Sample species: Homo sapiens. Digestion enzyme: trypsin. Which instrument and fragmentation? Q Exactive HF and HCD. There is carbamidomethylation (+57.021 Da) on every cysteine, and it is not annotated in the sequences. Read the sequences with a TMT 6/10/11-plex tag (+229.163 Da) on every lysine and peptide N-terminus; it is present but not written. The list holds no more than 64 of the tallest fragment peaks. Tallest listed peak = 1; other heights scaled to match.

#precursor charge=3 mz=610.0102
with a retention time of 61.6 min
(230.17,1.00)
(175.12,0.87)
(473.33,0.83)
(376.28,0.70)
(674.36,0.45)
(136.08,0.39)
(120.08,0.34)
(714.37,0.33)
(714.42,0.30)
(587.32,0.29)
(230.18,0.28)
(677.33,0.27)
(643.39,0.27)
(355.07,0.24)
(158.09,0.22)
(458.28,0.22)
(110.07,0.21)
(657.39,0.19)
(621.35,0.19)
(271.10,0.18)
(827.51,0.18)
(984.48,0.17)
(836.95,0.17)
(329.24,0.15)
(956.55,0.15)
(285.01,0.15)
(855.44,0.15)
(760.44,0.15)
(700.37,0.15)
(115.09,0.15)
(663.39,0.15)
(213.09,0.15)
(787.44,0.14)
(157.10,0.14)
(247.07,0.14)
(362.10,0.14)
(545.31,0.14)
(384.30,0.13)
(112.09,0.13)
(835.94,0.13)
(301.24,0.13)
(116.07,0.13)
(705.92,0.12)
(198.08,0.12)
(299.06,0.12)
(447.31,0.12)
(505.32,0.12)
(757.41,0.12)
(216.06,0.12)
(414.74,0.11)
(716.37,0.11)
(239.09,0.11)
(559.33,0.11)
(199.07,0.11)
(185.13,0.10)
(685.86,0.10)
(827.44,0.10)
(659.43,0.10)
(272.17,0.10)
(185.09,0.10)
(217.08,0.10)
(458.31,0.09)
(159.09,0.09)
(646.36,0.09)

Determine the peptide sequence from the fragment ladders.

With m/z 610.0102 and charge 3+, the precursor has a neutral mass of 1827.009 Da.

y ions, from the C-terminus, starting at water plus a proton (19.018):
y1 175.12: +156.10 = R
y(n) 458.31: +283.19 = unidentified residues
y(n) 643.39: +185.08 = a gap consistent with A + N, or G + Q
y(n) 714.42: +71.03 = A
y(n) 827.51: +113.09 = L/I
y(n) 956.55: +129.04 = E
Interval from the last y ion to the full peptide (MH+): 871.47 = unidentified residues

Beginning at a proton (1.007), read the b ions from the N-terminus:
b1 329.24: +328.23 = V with the terminal +229.16
b2 458.28: +129.04 = E
b3 587.32: +129.04 = E
b4 716.37: +129.05 = E

Joining the ladders at b 716.37 and y 956.55: 156.10 = R

From these steps alone: VEEERELA[gap 185.08][gap 283.19]R. Each L may be isoleucine.

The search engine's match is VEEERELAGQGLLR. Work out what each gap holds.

GQ weighs 185.080, for the gap of 185.08.
GLL weighs 283.190, for the gap of 283.19.
Calculated mass 1827.005 Da; observed 1827.009 Da.

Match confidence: secure
Fragment matches: 175.12 [y1] | 458.31 [y4] | 643.39 [y6] | 714.42 [y7] | 827.51 [y8] | 956.55 [y9] | 621.35 [y11^2] | 329.24 [b1] | 458.28 [b2] | 587.32 [b3] | 716.37 [b4] | 685.86 [b10^2] | 714.37 [b11^2] | 158.09 [y1-17] | 855.44 [b5-17] | 984.48 [b6-17] | 301.24 [a1] | 559.33 [a3] | 112.09 [R-17 immonium] | 230.17 [tag ion]